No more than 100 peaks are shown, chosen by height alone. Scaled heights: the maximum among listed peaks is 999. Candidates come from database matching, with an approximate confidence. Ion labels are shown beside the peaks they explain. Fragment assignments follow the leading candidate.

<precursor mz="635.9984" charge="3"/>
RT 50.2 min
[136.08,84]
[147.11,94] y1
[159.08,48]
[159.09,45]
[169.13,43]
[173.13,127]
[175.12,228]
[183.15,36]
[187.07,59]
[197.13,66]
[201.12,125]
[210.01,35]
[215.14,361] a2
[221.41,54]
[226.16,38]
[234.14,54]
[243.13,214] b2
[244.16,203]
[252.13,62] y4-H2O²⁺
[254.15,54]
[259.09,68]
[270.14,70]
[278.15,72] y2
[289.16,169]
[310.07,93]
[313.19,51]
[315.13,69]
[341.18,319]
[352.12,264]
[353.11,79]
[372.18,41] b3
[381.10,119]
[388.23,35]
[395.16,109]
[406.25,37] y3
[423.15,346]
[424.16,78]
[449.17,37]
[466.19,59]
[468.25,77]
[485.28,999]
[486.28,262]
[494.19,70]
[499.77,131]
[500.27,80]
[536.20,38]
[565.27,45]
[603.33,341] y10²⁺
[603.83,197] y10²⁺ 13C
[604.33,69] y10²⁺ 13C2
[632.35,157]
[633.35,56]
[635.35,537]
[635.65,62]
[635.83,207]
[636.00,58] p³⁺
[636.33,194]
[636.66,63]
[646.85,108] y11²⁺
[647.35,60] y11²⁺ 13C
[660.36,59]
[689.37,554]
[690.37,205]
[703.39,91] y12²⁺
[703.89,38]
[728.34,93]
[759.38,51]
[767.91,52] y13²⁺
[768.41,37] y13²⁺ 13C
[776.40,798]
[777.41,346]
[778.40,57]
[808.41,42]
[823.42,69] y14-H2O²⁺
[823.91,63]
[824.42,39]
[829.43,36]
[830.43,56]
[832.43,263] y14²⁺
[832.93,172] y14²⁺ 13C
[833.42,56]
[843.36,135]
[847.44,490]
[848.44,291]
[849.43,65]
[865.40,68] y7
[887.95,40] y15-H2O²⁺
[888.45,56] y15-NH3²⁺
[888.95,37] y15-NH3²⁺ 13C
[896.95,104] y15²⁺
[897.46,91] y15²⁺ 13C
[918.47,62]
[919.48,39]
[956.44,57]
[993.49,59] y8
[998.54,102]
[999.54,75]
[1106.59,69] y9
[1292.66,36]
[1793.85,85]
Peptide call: LEEELSVLKDQTDKMK
Reliability: 99%
Mods: none; Elemental formula: C81H140N20O30S; Error: -1.6 ppm; Explained intensity: 22%; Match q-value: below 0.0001; Source protein: Golgin subfamily A member 4 (GOLGA4, Q13439); Observed mass: 1904.973 Da; Residues the ladder does not order: D10-D13

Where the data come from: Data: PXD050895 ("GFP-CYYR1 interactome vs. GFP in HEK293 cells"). This sample is of Homo sapiens origin. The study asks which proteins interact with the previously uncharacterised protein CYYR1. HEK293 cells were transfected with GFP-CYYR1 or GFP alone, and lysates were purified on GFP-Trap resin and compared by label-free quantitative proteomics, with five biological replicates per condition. Conditions of this sample: strain: HEK293; material: cell lysate; extract: GFP-Trap affinity pull-down. The digesting enzyme was trypsin. Mass spectrometer Q Exactive HF-X, fragmentation HCD.